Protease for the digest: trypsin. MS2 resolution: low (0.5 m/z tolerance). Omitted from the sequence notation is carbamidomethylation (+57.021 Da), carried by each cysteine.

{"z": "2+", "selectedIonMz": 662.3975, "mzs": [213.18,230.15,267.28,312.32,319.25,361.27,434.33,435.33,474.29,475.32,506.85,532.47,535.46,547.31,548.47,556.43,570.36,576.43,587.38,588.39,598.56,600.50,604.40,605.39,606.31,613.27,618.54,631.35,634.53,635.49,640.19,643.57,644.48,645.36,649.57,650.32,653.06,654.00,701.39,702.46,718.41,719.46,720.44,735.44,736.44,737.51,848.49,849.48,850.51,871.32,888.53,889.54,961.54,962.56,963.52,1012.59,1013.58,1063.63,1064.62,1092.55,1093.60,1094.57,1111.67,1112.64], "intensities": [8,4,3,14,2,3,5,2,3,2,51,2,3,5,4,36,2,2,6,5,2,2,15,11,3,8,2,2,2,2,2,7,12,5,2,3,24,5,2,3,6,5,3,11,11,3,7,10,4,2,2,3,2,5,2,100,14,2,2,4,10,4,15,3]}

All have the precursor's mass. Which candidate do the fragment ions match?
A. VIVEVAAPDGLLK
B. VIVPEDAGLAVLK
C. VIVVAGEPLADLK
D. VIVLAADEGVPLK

The answer is B, VIVPEDAGLAVLK. Ion types: b and y; matched: 8 for A, 10 for B, 8 for C and 8 for D.

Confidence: very strong
Ions assigned:
600.50	y(6)+
1012.59	y(10)+
506.85	y(10)++
1111.67	y(11)+
556.43	y(11)++
213.18	b(2)+
312.32	b(3)+
1064.62	b(11)+
1093.60	y(11)-H2O+
653.06	precursor-H2O++
1013.58	y(10)+ 13C
1112.64	y(11)+ 13C